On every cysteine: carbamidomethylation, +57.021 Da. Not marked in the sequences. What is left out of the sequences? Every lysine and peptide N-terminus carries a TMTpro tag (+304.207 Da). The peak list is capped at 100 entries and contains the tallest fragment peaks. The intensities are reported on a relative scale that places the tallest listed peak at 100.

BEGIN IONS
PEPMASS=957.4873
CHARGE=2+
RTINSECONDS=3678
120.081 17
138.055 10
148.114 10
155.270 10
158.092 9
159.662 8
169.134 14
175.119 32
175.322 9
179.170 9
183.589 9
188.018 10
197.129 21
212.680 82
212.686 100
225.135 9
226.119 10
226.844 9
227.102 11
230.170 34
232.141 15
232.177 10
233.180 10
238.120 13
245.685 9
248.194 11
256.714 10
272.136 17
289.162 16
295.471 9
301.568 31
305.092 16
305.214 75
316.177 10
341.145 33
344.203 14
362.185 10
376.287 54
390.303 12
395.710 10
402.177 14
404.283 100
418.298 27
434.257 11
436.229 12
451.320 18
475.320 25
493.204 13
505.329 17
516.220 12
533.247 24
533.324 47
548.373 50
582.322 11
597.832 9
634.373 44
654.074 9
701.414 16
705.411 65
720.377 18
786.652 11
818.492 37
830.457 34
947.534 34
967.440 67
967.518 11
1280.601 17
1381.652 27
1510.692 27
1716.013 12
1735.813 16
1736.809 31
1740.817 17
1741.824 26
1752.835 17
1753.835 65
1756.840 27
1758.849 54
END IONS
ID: VETALESCGLNFNR
P(correct): 0.99
PTMs: only the fixed ones | Chemical formula: C75[13C]7H133N21[15N]2O27S | Theoretical neutral mass: 1912.9638 Da | Mass error: -1.9 ppm | Intensity explained: 41% | Bonds covered: 10 of 13 | Source protein: 1-phosphatidylinositol 4,5-bisphosphate phosphodiesterase (Plcb3, Q45QJ4) | Position in protein: 191-204 | Protein's organism: Rattus norvegicus | Residues whose order the peaks leave open: S7-C8, G9-N11
Peak identities:
* 120.081 = Imm-F
* 158.092 = y1-NH3
* 175.119 = y1
* 272.136 = y2-NH3
* 289.162 = y2
* 305.092 = internal-SCG
* 305.214 = cleaved tag
* 376.287 = a1
* 404.283 = b1
* 436.229 = y3
* 505.329 = a2
* 533.247 = y4-NH3
* 533.324 = b2
* 634.373 = b3
* 705.411 = b4
* 720.377 = y6
* 818.492 = b5
* 947.534 = b6
* 967.440 = y8
* 1280.601 = y11
* 1381.652 = y12
* 1510.692 = y13

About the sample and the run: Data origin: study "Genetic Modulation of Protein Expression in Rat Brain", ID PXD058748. The sample was taken from Rattus norvegicus. Sample details: material: whole brain. The sample was digested using trypsin. For these measurements the instrument was Orbitrap Fusion and fragmentation was done by HCD.